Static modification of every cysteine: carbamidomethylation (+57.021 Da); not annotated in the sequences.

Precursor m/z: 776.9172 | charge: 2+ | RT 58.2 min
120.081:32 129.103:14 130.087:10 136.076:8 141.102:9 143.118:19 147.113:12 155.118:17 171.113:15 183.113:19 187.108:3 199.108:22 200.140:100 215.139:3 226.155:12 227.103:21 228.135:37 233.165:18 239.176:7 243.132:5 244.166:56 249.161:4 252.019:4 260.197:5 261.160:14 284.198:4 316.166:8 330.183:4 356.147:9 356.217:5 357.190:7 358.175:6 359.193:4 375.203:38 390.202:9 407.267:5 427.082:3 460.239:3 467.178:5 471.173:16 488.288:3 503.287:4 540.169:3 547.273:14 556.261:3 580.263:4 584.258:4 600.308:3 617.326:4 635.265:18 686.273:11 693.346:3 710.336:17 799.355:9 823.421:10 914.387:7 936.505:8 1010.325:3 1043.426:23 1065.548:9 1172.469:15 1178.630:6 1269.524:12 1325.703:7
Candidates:
1) NIFLEILYSTDPK, 0.99
Chemical formula: C73H113N15O22; Precursor mass error: +0.9 ppm; Intensity explained: 60%; Cleavages seen: 11 of 12; Source protein: Deoxynucleoside triphosphate triphosphohydrolase SAMHD1 (SAMHD1, Q9Y3Z3); Protein positions: 425-437; Taxon: Homo sapiens; Precursor neutral mass: 1551.820 Da
What each peak is: 120.081 -> imm F; 129.103 -> y1-H2O; 130.087 -> y1-NH3; 136.076 -> imm Y; 147.113 -> y1; 200.140 -> a2; 226.155 -> y2-H2O; 228.135 -> b2; 233.165 -> int(IF-CO); 244.166 -> y2; 261.160 -> int(IF); 356.217 -> int(LEI); 357.190 -> b3-H2O; 358.175 -> b3-NH3; 359.193 -> y3; 375.203 -> b3; 390.202 -> int(FLE); 460.239 -> y4; 467.178 -> int(YSTD); 488.288 -> b4; 503.287 -> int(IFLE); 547.273 -> y5; 600.308 -> b5-NH3; 617.326 -> b5; 710.336 -> y6; 823.421 -> y7; 936.505 -> y8; 1065.548 -> y9; 1178.630 -> y10; 1325.703 -> y11

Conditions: Sample source (organism): Homo sapiens. The method of fragmentation was HCD.